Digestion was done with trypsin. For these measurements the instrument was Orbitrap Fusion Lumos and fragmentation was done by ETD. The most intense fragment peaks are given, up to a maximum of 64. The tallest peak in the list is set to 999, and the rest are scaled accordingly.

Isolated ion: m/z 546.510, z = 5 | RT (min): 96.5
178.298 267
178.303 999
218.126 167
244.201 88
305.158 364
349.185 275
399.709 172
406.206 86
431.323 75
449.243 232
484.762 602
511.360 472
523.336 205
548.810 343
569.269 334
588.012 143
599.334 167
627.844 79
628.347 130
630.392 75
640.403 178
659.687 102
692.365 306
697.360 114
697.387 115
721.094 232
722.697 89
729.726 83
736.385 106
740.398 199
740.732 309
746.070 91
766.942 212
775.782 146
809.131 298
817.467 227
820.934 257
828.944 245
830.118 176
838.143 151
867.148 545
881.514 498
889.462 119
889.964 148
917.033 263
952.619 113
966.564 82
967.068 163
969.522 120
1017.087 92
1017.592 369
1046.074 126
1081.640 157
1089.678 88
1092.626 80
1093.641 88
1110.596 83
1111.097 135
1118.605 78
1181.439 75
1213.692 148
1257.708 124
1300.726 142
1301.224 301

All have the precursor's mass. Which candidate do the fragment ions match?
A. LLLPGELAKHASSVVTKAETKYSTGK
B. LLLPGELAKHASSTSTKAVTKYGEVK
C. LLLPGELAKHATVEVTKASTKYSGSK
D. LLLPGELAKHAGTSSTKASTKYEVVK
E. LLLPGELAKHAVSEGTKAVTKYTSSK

E
Counting the matched c and z ions gives 11 for A, 11 for B, 13 for C, 11 for D and 35 for E.

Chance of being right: 99%
Explained peaks: 218.126 = z2, 244.201 = c2, 305.158 = z3, 349.185 = z6++, 399.709 = z7++, 406.206 = z4, 449.243 = z8++, 484.762 = z9++, 511.360 = c5, 548.810 = z10++, 569.269 = z5, 588.012 = c17+++, 599.334 = z11++, 627.844 = z12++, 630.392 = c12++, 640.403 = c6, 659.687 = z19+++, 692.365 = z13++, 697.360 = z6, 697.387 = z20+++, 721.094 = c21+++, 740.398 = z21+++, 740.732 = z21+++ iso1, 766.942 = c15++, 809.131 = c23+++, 817.467 = c16++, 820.934 = z16++, 838.143 = c24+++, 867.148 = c25+++, 881.514 = c17++, 889.462 = z17++, 889.964 = z17++ iso1, 917.033 = c18++, 952.619 = c9, 966.564 = c19++, 967.068 = c19++ iso1, 969.522 = z9+H, 1017.087 = c20++, 1089.678 = c10